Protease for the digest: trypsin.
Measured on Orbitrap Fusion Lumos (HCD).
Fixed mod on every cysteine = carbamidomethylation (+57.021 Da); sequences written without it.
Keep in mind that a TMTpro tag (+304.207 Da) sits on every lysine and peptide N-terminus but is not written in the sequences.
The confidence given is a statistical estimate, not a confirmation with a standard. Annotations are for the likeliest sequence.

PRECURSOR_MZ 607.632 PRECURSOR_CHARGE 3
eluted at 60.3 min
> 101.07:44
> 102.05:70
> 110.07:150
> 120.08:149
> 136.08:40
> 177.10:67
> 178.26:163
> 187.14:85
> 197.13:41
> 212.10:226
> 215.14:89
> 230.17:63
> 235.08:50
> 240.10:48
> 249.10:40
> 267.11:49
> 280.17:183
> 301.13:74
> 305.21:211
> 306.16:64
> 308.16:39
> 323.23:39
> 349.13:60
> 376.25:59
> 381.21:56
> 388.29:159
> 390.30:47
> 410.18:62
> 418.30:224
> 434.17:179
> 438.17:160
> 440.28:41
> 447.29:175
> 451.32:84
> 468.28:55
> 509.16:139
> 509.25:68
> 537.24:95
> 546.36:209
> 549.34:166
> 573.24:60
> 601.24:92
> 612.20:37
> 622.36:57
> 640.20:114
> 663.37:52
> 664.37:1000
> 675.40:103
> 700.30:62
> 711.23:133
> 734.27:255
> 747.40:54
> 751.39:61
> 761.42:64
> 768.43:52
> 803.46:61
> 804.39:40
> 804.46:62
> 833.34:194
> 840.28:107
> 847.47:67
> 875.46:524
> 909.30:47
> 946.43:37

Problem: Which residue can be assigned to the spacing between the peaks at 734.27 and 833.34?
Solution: Difference 99.07, in line with valine (V) (residue mass 99.07).

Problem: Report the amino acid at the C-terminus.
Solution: Residue: aspartate (D).

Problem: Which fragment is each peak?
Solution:
434.17: y3 +HYD
734.27: y6 +GNE
833.34: y7 +V
946.43: y8 +I
418.30: b1 +I
549.34: b2 +M
664.37: b3 +D
761.42: b4 +P
875.46: b5 +N
390.30: a1
847.47: a5
438.17: int(GNEH)
102.05: imm E
110.07: imm H
136.08: imm Y
305.21: tag ion

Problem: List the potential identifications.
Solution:
  IMDPNIVGNEHYD	0.99

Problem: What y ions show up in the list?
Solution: y3, y6, y7 and y8.

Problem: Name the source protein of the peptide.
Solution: ATP synthase F(1) complex catalytic subunit beta, mitochondrial (Atp5f1b, P56480), residues 407 to 419.

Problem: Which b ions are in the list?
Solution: b1, b2, b3, b4 and b5.

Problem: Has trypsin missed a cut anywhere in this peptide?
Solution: Missed sites: 0.